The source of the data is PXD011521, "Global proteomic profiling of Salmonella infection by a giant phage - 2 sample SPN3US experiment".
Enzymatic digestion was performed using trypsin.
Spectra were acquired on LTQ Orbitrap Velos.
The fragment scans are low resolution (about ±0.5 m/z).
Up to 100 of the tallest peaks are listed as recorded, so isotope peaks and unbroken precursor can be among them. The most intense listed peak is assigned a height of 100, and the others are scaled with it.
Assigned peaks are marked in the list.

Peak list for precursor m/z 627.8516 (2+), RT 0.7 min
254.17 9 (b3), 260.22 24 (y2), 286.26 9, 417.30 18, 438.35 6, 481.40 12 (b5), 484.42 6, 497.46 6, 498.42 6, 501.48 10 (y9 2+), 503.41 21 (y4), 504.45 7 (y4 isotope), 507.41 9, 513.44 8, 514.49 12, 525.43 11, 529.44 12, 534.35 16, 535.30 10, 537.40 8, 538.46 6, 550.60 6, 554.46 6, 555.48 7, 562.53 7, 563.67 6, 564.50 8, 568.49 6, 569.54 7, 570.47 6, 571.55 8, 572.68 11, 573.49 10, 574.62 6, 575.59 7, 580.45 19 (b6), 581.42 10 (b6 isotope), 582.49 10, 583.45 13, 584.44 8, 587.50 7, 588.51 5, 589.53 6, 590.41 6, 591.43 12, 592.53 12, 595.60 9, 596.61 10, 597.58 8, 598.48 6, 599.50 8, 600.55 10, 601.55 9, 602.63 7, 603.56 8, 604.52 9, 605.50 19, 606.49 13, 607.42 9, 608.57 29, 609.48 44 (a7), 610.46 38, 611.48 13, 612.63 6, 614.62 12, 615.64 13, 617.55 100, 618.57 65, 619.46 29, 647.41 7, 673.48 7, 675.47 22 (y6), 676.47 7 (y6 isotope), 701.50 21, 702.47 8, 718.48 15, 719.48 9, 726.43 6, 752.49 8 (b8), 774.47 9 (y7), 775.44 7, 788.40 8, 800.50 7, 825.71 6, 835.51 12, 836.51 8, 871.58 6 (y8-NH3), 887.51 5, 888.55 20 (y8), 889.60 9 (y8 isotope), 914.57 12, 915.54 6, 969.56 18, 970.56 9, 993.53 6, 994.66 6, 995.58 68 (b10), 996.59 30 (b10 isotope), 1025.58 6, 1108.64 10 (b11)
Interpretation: [Delta:H(2)C(2)]-AGVLNVGDKDLK (confidence 45%)
Observed mass: 1253.689 Da